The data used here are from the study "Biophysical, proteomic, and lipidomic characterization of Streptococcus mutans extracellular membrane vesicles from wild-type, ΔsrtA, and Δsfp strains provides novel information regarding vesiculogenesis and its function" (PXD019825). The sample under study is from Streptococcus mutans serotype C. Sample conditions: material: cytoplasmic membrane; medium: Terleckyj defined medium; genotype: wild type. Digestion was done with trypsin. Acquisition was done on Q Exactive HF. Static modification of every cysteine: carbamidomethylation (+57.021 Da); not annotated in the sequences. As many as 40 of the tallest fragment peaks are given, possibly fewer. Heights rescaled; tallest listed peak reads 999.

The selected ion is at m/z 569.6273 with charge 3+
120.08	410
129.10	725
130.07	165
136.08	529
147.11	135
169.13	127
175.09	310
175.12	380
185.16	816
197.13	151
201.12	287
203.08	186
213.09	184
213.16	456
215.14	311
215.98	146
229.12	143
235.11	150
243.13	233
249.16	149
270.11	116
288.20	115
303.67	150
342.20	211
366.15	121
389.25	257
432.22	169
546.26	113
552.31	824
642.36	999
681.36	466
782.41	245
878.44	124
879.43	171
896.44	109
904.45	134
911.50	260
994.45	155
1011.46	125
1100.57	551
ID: VLELSGPDNTEYTIR - 99%
Modified residues: none | Cleavages seen: 10 of 14 | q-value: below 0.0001 | Protein match: 3'-5' exoribonuclease YhaM family protein (IGS65_006085, A0AAX1K0H1) | Residues: 196-210 | Observed mass: 1705.860 Da | Order taken from the database: V1-L2, L4-P7
Identified fragments: {"552.31": "y4", "185.16": "a2", "136.08": "immonium Y", "681.36": "y5", "213.16": "b2", "175.12": "y1", "215.14": "internal TI", "201.12": "internal LS", "389.25": "y3", "782.41": "y6", "243.13": "internal LE", "342.20": "b3", "213.09": "internal PD", "879.43": "y7-NH3", "994.45": "y8-NH3", "197.13": "internal TI-H2O", "1011.46": "y8", "878.44": "y7-H2O", "270.11": "internal GPD", "288.20": "y2", "546.26": "y9-NH3++", "896.44": "y7"}
Probably co-isolated: MAYLKPVFDPIQER/3 at m/z 569.64, with b2 203.08, b3 366.15, y3 432.22, y5 642.36, y7 904.45, y9 1100.57